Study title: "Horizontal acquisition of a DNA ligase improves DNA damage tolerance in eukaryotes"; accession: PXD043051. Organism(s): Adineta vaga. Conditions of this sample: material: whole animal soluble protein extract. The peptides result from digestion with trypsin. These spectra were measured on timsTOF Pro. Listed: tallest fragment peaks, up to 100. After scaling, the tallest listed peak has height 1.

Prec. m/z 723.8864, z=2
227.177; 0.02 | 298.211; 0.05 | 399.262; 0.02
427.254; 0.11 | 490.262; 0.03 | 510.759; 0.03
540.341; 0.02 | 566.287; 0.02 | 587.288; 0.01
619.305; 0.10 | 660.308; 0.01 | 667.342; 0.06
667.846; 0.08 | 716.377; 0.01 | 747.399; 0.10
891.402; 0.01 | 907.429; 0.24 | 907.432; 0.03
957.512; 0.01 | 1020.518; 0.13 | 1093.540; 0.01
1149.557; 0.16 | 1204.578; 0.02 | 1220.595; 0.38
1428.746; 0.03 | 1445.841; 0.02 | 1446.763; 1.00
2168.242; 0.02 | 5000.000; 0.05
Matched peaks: p (1446.763), y10 (1220.595), y7 (907.429), y9 (1149.557), y8 (1020.518), b4 (427.254), y6 (747.399), y5 (619.305), y11(2+) isotope (667.846), y11(2+) (667.342), b3 (298.211), y4 (490.262), y8(2+) (510.759), b5 (540.341), a4 (399.262), b2 (227.177), b10(2+) (587.288), b8 (957.512)
Rank 1: LIAEIC(cam)KEESVR 99%
Modifications: carbamidomethylation on C6
Elemental formula: C61H107N17O21S
Monoisotopic mass: 1445.7548 Da
Share of listed intensity explained: 91%
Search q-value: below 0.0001
Precursor neutral mass: 1445.758 Da
Residues whose order the peaks leave open: E9-S10, V11-R12